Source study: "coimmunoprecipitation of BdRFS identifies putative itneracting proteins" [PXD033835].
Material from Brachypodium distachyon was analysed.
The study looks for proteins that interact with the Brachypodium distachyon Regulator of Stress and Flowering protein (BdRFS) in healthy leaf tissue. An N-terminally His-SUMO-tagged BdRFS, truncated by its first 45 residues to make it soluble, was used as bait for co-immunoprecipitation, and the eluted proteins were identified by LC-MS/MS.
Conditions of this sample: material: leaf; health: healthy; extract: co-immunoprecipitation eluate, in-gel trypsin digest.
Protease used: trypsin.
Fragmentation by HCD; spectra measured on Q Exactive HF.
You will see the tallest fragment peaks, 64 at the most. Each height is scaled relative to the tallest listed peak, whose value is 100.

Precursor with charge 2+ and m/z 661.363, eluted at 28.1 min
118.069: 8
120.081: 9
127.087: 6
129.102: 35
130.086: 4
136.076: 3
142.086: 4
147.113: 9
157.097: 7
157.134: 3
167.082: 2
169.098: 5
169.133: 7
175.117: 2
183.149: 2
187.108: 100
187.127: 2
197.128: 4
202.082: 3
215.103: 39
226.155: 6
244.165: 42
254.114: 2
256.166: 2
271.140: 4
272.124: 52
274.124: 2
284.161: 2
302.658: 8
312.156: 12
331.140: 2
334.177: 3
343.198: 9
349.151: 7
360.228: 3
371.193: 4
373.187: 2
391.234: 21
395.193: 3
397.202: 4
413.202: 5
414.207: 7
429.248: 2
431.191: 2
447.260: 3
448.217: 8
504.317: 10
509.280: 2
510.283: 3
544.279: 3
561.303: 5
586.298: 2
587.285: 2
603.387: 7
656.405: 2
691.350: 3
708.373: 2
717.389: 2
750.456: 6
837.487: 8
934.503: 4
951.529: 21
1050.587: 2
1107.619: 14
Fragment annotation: 187.108 a2, 272.124 b3, 244.165 y2, 215.103 b2, 129.102 y1-H2O, 391.234 y3, 951.529 y8, 1107.619 y10, 504.317 y4, 120.081 Imm-F, 147.113 y1, 343.198 a4, 448.217 internal-VNSF, 837.487 y7, 157.097 internal-VG, 349.151 internal-NSF, 603.387 y5, 226.155 y2-H2O, 750.456 y6, 271.140 internal-GVN, 130.086 y1-NH3, 934.503 y8-NH3, 371.193 b4, 447.260 internal-SFVL, 334.177 internal-SFV, 360.228 internal-FVL, 202.082 internal-NS, 254.114 b3-H2O, 331.140 internal-NSF-H2O, 256.166 internal-VGV
Call: DVGVNSFVLFPK
Probability correct: 0.99
Modifications: none
Cleavages seen: 10 of 11
Precursor neutral mass: 1320.711 Da
Residues whose order the peaks leave open: D1-V2